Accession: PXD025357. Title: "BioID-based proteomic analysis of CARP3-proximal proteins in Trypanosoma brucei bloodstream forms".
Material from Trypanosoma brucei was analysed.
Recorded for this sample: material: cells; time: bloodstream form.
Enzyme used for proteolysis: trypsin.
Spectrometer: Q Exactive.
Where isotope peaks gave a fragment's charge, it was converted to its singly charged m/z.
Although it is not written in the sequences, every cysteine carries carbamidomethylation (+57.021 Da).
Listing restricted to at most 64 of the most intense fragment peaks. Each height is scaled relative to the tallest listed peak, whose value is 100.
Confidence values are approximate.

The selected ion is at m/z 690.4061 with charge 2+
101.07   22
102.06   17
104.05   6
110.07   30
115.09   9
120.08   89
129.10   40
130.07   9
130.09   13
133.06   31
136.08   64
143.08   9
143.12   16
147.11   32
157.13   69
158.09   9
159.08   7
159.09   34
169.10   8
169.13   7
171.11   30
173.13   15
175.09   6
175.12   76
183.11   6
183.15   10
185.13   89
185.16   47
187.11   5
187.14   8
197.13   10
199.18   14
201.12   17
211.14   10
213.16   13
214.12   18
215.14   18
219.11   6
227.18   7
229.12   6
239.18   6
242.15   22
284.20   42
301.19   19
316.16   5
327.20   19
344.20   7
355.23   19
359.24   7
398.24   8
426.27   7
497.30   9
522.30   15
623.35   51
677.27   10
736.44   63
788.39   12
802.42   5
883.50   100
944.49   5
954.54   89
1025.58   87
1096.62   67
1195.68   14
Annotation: 883.50: y_7, 185.13: b_2, 954.54: y_8, 120.08: imm. F, 1025.58: y_9, 175.12: y_1, 157.13: a_2, 1096.62: y_10, 136.08: imm. Y, 736.44: y_6, 623.35: y_5, 185.16: internal-LV-CO, 284.20: b_3, 171.11: internal-VA, 242.15: internal-VAA, 355.23: b_4, 214.12: internal-AAA, 215.14: internal-IT, 143.12: internal-VA-CO, 522.30: y_4, 1195.68: y_11, 213.16: internal-LV, 197.13: internal-IT-H2O, 158.09: y_1-NH3, 143.08: internal-AA, 497.30: b_6, 115.09: internal-AA-CO, 187.14: internal-IT-CO, 359.24: y_3, 426.27: b_5, 219.11: internal-AF
Matches: {"ALVAAAFITYIAR": "99%"}
Modifications: none | Precursor error: +0.3 ppm | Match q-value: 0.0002 | Observed mass: 1378.798 Da | Order not fixed by the main ion series: A1-L2, I11-A12